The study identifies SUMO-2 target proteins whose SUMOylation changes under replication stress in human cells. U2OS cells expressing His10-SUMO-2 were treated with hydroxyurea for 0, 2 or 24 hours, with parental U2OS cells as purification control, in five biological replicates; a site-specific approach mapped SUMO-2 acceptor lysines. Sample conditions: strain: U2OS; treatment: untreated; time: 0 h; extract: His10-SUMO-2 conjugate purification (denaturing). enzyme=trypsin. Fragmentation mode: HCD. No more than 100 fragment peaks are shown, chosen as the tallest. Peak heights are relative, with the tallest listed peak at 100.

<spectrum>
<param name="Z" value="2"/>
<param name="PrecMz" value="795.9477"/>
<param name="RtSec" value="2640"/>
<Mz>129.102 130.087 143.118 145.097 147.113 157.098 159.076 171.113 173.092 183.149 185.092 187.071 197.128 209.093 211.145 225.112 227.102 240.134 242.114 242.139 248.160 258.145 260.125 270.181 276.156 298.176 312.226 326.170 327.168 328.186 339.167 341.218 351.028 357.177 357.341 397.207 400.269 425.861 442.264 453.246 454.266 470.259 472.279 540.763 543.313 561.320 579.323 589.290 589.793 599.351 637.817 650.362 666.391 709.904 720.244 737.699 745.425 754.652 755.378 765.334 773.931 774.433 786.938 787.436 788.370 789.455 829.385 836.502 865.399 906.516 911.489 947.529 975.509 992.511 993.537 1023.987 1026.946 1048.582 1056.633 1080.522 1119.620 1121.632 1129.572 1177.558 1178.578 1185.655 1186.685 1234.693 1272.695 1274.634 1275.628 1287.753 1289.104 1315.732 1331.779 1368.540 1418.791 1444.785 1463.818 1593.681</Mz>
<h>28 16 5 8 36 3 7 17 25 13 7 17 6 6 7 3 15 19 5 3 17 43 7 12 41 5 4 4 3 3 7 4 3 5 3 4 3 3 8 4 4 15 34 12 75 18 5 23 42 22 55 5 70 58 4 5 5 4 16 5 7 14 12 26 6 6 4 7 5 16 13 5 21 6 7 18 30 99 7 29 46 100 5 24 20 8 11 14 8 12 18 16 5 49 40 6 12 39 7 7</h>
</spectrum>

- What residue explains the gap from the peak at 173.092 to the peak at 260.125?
  The residue matching the gap of 87.033 is serine (S), residue mass 87.032.

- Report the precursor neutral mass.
  1589.881 Da, obtained as 2 × (m/z − 1.00728).

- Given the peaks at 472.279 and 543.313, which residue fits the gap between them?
  That is a gap of 71.034, so it matches alanine (A) (residue mass 71.037).

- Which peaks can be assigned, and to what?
  129.10 [y1-H2O], 130.09 [y1-NH3], 145.10 [a2], 147.11 [y1], 157.10 [internal SP-CO], 159.08 [internal AS], 173.09 [b2], 183.15 [internal PL-CO], 185.09 [internal SP], 187.07 [internal DA], 197.13 [internal PV], 211.15 [internal PL], 242.11 [b3-H2O], 258.15 [y2-H2O], 260.13 [b3], 276.16 [y2], 298.18 [internal SPL], 326.17 [internal PVE], 339.17 [b4-H2O], 357.18 [b4], 397.21 [internal APVE], 442.26 [a5], 454.27 [y4-H2O], 470.26 [b5], 472.28 [y4], 543.31 [y5], 561.32 [y10^2], 579.32 [internal PLRPD], 650.36 [internal PLRPDA], 666.39 [y12^2], 709.90 [y13^2], 745.43 [y14^2], 786.94 [precursor-H2O^2], 787.44 [precursor-NH3^2], 836.50 [b8], 911.49 [y8], 1048.58 [b10], 1119.62 [b11], 1121.63 [y10], 1315.73 [b13], 1331.78 [y12], 1418.79 [y13], 1444.79 [b14]

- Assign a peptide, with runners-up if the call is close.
  TASPLPLRPDAPVEK - secure, 99%

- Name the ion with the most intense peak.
  m/z 1121.632 represents y10, namely the last 10 residues (PLRPDAPVEK), charge 1+.

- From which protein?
  Chromodomain-helicase-DNA-binding protein 8 (CHD8, Q9HCK8), residues 1993 to 2007.